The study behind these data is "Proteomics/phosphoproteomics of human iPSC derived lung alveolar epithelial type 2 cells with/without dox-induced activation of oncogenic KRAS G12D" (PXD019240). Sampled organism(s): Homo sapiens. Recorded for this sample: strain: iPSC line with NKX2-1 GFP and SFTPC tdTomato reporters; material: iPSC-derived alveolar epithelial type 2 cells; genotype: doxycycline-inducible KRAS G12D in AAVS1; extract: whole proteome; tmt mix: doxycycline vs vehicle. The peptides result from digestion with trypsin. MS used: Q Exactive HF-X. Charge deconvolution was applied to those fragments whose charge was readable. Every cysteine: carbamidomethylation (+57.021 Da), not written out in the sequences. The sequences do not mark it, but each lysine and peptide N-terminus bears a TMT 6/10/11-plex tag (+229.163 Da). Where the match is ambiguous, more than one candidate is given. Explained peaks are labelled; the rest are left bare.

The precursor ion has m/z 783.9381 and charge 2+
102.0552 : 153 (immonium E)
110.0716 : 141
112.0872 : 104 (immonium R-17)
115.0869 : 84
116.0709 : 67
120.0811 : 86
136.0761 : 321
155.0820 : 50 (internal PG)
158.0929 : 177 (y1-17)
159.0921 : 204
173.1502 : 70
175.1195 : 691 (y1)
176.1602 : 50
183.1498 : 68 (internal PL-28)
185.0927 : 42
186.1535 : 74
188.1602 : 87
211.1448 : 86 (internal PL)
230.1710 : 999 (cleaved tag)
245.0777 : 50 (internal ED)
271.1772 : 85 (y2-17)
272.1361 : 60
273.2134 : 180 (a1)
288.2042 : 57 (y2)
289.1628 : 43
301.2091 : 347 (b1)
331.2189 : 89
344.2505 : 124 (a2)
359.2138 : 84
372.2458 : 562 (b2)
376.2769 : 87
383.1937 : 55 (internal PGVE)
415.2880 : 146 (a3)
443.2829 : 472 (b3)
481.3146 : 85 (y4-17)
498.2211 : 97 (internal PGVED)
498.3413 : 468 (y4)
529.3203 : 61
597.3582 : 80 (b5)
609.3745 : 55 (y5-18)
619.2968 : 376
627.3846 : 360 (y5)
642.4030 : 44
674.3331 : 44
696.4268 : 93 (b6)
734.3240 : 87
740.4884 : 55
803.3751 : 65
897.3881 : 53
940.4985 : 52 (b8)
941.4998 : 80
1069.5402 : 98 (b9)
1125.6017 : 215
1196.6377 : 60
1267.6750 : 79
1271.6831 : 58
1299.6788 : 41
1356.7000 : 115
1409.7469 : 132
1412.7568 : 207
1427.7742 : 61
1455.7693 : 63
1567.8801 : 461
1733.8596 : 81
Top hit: AAAPGVEDEPLLR [0.99]
Cleavages seen: 9 of 12; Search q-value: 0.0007; Measured neutral mass: 1565.862 Da; Residues whose order the peaks leave open: P4-G5, E7-D8, P10-L11